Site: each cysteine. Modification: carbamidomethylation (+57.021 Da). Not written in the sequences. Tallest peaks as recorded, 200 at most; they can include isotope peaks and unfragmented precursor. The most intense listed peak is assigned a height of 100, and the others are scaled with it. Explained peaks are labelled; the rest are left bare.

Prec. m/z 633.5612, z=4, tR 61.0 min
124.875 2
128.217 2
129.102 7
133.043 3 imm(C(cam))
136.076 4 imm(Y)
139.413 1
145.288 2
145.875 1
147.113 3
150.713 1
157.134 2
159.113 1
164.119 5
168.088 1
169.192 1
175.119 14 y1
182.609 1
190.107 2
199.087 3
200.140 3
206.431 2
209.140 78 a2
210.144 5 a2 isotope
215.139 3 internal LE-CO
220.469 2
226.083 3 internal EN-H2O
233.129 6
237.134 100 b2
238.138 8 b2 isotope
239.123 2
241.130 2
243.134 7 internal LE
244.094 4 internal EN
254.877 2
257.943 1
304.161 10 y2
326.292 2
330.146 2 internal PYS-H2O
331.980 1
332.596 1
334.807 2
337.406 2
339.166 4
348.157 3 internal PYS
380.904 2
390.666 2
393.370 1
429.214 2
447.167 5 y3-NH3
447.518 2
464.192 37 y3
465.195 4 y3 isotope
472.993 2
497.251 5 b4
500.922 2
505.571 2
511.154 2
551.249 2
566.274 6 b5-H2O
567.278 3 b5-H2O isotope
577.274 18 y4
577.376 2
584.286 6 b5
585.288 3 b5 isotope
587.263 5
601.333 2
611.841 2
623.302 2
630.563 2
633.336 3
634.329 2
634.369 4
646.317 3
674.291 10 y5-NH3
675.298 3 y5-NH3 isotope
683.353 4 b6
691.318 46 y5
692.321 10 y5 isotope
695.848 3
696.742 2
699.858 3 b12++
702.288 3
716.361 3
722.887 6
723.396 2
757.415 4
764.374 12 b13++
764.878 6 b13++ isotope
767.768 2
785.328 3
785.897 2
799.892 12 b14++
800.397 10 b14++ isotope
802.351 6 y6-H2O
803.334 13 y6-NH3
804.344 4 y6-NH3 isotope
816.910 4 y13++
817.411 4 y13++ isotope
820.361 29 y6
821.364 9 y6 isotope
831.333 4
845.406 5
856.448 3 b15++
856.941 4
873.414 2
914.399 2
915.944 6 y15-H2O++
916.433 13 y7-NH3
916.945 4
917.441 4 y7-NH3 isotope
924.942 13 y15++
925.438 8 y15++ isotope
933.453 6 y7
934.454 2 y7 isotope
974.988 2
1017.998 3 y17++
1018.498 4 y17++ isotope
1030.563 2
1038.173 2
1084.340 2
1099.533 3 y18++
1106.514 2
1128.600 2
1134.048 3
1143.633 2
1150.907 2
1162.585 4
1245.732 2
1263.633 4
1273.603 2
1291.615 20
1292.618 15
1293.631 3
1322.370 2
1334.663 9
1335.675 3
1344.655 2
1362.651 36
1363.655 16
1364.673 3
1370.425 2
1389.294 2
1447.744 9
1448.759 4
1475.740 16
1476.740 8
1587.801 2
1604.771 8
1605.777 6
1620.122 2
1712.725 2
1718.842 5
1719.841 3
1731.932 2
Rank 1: HVPYSVSETRLEEALENLCER (99%)
Chemical formula: C107H171N31O38S
Precursor mass error: +1.4 ppm
Bonds covered: 15 of 20
Protein's organism: Homo sapiens

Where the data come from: The sample under study is from Homo sapiens. The sample: clinical group: histologically normal; time: fetal; material: ovary; extract: basic reversed-phase peptide fractionation; method: basic reversed-phase fractionation, LTQ Orbitrap Elite; fraction: 10. Proteins were subjected to digestion with trypsin. Fragmented by HCD.